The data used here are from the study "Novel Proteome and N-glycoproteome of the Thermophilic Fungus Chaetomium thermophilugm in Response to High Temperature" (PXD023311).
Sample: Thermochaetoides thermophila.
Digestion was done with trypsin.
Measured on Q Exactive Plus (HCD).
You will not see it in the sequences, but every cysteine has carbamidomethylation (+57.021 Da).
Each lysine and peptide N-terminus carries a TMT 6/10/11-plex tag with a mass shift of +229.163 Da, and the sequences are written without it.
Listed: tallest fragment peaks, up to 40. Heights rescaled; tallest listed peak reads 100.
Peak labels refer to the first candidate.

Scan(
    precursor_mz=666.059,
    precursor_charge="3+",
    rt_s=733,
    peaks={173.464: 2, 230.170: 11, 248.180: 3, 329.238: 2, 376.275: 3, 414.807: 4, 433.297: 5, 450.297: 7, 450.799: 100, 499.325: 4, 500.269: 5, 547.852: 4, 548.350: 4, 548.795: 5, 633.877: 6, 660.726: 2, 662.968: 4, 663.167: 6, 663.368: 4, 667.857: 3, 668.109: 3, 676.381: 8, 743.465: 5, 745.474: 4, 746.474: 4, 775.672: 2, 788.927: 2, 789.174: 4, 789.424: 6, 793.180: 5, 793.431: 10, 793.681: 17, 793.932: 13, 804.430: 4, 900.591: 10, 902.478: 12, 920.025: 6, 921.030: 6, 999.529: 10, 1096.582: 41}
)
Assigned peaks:
  376.275 y1 +K
  676.381 y4 +GEN
  902.478 y6 +PE
  999.529 y7 +P
  500.269 y7++
  1096.582 y8 +P
  548.795 y8++
  329.238 b1 +V
  900.591 b4 +VKD
  450.799 b4++
  499.325 b5++ +P
  547.852 b6++ +P
  230.170 tag ion
  548.350 b6++ iso1
Likeliest peptide: VVKDPPPEGENK
Match confidence: almost certain, 99%
Backbone bonds with an ion: 6 of 11; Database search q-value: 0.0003; Protein match: non-specific serine/threonine protein kinase (CTHT_0004130, G0RZT6); Taxon: Chaetomium thermophilum; Precursor neutral mass: 1995.155 Da; Order not fixed by the main ion series: V2-D4, P7-E8, G9-N11